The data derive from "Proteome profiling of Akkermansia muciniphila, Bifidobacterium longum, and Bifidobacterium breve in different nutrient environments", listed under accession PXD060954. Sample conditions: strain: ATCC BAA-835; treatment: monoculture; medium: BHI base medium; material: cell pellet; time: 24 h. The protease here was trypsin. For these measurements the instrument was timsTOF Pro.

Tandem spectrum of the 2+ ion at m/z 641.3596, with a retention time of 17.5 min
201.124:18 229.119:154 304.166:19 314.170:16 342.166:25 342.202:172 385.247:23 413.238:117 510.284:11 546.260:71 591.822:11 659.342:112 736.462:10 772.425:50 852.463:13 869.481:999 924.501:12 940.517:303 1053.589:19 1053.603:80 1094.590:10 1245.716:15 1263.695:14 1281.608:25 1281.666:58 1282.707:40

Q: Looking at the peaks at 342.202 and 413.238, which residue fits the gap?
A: The spacing of 71.036 matches alanine (A), whose residue mass is 71.037.

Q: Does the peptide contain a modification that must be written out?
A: Nope.

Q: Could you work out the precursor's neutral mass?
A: From (m/z − 1.00728) × 2 we get 1280.705 Da.

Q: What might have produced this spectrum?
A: VEIAPILNQER [near certain]

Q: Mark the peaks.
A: a2 201.12; b2 229.12; y2 304.17; EIA internal 314.17; b3 342.20; b4 413.24; b5 510.28; y4 546.26; y10++ 591.82; y5 659.34; b7 736.46; y6 772.43; y7-NH3 852.46; y7 869.48; y8 940.52; y9 1053.60

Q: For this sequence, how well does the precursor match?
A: The calculated m/z is 641.3617, so the error is -3.3 ppm.

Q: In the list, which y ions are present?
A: y2, y4, y5, y6, y7, y8, y9 and y10.

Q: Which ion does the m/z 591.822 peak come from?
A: What appears at m/z 591.822 is y10++, namely the last 10 residues (EIAPILNQER), charge 2+.

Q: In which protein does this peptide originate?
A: Uncharacterized protein (Amuc_1599, B2ULN2), residues 581 to 591.